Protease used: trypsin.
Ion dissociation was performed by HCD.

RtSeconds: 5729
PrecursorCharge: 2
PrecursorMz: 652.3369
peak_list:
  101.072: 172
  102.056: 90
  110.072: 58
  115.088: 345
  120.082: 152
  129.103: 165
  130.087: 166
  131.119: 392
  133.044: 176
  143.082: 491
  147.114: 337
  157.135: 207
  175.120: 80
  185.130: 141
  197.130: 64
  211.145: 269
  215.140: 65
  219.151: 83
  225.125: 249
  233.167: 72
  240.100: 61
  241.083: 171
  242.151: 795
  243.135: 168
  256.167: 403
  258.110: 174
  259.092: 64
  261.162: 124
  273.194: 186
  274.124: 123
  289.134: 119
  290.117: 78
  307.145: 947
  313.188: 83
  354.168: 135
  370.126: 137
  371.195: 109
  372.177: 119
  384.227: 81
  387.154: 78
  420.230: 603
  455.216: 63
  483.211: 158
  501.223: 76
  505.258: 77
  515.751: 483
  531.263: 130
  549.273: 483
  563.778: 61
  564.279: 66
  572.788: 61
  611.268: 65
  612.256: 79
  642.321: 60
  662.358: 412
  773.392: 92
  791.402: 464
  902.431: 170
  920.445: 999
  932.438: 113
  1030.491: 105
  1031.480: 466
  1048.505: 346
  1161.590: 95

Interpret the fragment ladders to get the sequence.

Precursor neutral mass is 1302.659 Da (m/z 652.3369, charge state 2+).

y ladder from the C-terminus, baseline water + proton = 19.018:
y1 147.114: +128.096 = K
y2 307.145: +160.031 = C(+57.02)
y3 420.230: +113.085 = L/I
y4 549.273: +129.043 = a gap consistent with E
y5 662.358: +113.085 = L/I
y6 791.402: +129.044 = E
y7 920.445: +129.043 = E
y8 1048.505: +128.060 = Q
y9 1161.590: +113.085 = L/I
From the last y ion to the whole peptide (MH+): 142.08 = a gap consistent with A + A

Starting from a proton (1.007), the b series reads from the N-terminus:
b2 143.082: +142.075 = a gap consistent with A + A
b3 256.167: +113.085 = L/I
b4 384.227: +128.060 = Q

What the steps support is (142.075 Da)LQEEL(129.043 Da)LC(+57.02)K; they leave the rest open. Each L may be isoleucine.

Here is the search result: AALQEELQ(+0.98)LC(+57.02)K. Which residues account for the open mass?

Gap 142.075 -> AA (142.074)
Gap 129.043 -> Q(+0.98) (129.043)
Whole peptide: calculated 1302.649 Da, measured 1302.659.

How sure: very strong, 99%
Peak annotations:
| m/z | ion |
|---|---|
| 147.114 | y1 |
| 307.145 | y2 |
| 420.230 | y3 |
| 549.273 | y4 |
| 662.358 | y5 |
| 791.402 | y6 |
| 920.445 | y7 |
| 1048.505 | y8 |
| 1161.590 | y9 |
| 143.082 | b2 |
| 256.167 | b3 |
| 384.227 | b4 |
| 129.103 | y1-H2O |
| 130.087 | y1-NH3 |
| 289.134 | y2-H2O |
| 290.117 | y2-NH3 |
| 531.263 | y4-H2O |
| 773.392 | y6-H2O |
| 902.431 | y7-H2O |
| 1030.491 | y8-H2O |
| 1031.480 | y8-NH3 |
| 515.751 | y8-H2O^2 |
| 572.788 | y9-NH3^2 |
| 115.088 | a2 |
| 157.135 | internal-AL-CO |
| 185.130 | internal-AL |
| 215.140 | internal-EL-CO |
| 225.125 | internal-EL-H2O |
| 240.100 | internal-QE-H2O |
| 241.083 | internal-EE-H2O |
| 242.151 | internal-LQ |
| 243.135 | internal-EL |
| 258.110 | internal-QE |
| 259.092 | internal-EE |
| 274.124 | internal-LC(+57.02) |
| 313.188 | internal-ALQ |
| 354.168 | internal-EEL-H2O |
| 371.195 | internal-LQE |
| 372.177 | internal-EEL |
| 387.154 | internal-QEE |
| 501.223 | internal-EELQ(+0.98) |
| 101.072 | Q immonium |
| 102.056 | E immonium |
| 133.044 | C(cam) immonium |